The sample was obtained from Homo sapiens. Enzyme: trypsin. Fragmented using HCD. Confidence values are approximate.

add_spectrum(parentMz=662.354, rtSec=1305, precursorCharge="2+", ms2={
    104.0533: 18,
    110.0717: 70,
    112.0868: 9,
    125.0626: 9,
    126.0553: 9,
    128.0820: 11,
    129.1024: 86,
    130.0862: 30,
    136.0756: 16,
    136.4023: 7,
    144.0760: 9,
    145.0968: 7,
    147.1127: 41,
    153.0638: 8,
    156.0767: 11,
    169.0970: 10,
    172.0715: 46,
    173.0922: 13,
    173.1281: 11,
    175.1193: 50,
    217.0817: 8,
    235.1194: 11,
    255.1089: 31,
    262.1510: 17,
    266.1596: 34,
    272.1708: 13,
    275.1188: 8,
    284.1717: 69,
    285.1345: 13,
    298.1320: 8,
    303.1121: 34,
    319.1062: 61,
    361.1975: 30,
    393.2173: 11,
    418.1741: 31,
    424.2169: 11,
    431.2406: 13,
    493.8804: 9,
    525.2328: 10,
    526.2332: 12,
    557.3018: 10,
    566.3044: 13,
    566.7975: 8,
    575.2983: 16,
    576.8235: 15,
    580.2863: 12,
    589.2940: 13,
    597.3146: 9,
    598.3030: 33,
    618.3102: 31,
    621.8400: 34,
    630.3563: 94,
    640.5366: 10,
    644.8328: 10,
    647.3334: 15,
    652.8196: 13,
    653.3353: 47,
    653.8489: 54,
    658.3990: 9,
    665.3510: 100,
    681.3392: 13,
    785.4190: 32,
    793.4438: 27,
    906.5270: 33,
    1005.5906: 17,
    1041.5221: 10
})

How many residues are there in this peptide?
The peptide is 11 residues long.

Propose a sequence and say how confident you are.
NGM[Oxidation]VLKPHFHK
Conf.: confident

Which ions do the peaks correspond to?
- imm M, 104.0533
- imm H, 110.0717
- y1-H2O, 129.1024
- y1-NH3, 130.0862
- a2, 144.0760
- y1, 147.1127
- b2, 172.0715
- PH internal, 235.1194
- b3-CH4SO, 255.1089
- y2-H2O, 266.1596
- y2, 284.1717
- HF internal, 285.1345
- b3, 319.1062
- b4, 418.1741
- y3, 431.2406
- y9 2+, 576.8235
- b10-H2O 2+, 580.2863
- b10 2+, 589.2940
- p-CH4SO 2+, 630.3563
- y5, 665.3510
- y6, 793.4438
- y7, 906.5270
- y8, 1005.5906

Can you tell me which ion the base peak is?
The peak at m/z 665.3510 comes from y5, that is, the last 5 residues (PHFHK), charge 1+.

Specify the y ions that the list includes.
y1, y2, y3, y5, y6, y7, y8 and y9.

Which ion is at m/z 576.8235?
The signal at m/z 576.8235 corresponds to y9 2+, namely the last 9 residues (MVLKPHFHK), charge 2+.